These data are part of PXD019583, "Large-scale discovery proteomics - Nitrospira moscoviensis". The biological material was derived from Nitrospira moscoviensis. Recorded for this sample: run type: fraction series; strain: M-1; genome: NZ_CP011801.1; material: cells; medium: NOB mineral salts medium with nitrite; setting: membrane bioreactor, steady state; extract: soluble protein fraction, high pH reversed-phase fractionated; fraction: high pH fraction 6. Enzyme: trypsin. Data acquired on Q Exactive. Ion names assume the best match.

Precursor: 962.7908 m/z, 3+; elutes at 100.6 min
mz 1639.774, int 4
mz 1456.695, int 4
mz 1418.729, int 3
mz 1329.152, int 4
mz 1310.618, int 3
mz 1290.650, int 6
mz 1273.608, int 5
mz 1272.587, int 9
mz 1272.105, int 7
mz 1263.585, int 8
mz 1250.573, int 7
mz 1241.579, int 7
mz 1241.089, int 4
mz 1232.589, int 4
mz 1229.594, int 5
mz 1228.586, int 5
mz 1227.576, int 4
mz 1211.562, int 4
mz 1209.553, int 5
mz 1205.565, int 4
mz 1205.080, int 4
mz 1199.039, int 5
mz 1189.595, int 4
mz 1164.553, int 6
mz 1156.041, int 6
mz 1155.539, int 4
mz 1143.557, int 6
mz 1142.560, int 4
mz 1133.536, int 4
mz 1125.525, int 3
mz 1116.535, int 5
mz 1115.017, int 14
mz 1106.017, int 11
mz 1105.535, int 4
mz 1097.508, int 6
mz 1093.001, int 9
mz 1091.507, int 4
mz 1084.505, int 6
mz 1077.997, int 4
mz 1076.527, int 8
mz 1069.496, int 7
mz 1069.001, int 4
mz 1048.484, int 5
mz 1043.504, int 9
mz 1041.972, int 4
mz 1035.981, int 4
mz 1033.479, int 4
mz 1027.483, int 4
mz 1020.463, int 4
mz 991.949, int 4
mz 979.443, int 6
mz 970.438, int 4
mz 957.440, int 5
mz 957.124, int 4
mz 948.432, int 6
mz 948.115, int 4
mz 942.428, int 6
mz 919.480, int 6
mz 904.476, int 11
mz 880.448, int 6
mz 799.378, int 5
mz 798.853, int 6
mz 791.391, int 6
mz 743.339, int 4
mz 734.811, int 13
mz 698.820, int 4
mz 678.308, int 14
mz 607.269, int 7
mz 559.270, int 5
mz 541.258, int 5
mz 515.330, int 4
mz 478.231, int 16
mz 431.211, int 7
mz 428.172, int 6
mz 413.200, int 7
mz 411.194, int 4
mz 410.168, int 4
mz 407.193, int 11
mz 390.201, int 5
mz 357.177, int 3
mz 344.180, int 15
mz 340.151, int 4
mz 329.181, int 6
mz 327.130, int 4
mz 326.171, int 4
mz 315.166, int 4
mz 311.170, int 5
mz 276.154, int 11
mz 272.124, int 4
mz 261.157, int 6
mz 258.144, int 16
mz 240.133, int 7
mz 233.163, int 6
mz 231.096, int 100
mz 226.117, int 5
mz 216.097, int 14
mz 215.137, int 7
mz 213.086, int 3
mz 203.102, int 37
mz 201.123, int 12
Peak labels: int IS at 201.123, a2 at 203.102, b2-H2O at 213.086, int TI at 215.137, int SQ at 216.097, b2 at 231.096, y2-H2O at 258.144, int AEA at 272.124, y2 at 276.154, int ISQ-H2O at 311.170, int SQV at 315.166, b3-H2O at 326.171, int ISQ at 329.181, b3 at 344.180, y3 at 407.193, b4-H2O at 413.200, b4 at 431.211, y4 at 478.231, b5-H2O at 541.258, b5 at 559.270, y5 at 607.269, y6 at 678.308, y7 at 791.391, b15 2+ at 798.853, b8-NH3 at 799.378, y8 at 904.476, precursor-NH3 3+ at 957.124, y18-H2O 2+ at 970.438, y18 2+ at 979.443, b19 2+ at 991.949, y19 2+ at 1035.981, b20 2+ at 1048.484, y10 at 1076.527, y20-NH3 2+ at 1077.997, y21-H2O 2+ at 1106.017, y21 2+ at 1115.017, y22-H2O 2+ at 1155.539, y22-NH3 2+ at 1156.041, y22 2+ at 1164.553, y11 at 1189.595, b23 2+ at 1205.080, y23 2+ at 1228.586, y24-NH3 2+ at 1263.585, y24 2+ at 1272.105, y12 at 1290.650
Peptide call: TEISQVGTISANNDKTIGDLIAEAMEK with a calcium ion in place of two protons (+37.947 Da) (unlocalised) (0.90)
Protein's organism: Nitrospira moscoviensis
Neutral mass: 2885.351 Da